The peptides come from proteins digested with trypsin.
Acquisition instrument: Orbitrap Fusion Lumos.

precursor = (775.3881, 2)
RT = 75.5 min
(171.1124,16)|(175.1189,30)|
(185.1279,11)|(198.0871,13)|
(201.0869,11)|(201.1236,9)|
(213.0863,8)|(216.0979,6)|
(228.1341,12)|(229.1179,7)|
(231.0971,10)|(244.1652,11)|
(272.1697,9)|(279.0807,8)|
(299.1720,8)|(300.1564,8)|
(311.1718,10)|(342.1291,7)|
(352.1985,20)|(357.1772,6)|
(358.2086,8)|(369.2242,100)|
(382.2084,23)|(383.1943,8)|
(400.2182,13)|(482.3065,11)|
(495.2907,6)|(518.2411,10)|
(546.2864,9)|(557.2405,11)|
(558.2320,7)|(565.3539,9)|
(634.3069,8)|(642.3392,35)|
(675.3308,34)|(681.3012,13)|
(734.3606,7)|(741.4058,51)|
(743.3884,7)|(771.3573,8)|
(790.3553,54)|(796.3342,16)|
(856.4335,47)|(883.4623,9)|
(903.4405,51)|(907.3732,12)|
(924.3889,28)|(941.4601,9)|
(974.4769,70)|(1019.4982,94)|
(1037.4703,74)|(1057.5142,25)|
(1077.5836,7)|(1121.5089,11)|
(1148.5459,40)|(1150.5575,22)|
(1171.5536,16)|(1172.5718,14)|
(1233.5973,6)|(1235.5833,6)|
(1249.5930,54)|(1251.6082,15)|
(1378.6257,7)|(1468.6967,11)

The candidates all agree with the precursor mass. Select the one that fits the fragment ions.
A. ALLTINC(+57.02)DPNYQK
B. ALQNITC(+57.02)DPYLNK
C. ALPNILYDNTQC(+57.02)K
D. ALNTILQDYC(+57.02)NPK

Chosen: D (ALNTILQDYC(+57.02)NPK).

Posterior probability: 99%
What each peak is: 185.1279 b2, 244.1652 y2, 299.1720 b3, 357.1772 internal LQD, 358.2086 y3, 382.2084 b4-H2O, 383.1943 b4-NH3, 400.2182 b4, 495.2907 b5-H2O, 518.2411 y4, 681.3012 y5, 796.3342 y6, 907.3732 y7-NH3, 924.3889 y7, 1037.4703 y8, 1150.5575 y9, 1233.5973 y10-H2O, 1251.6082 y10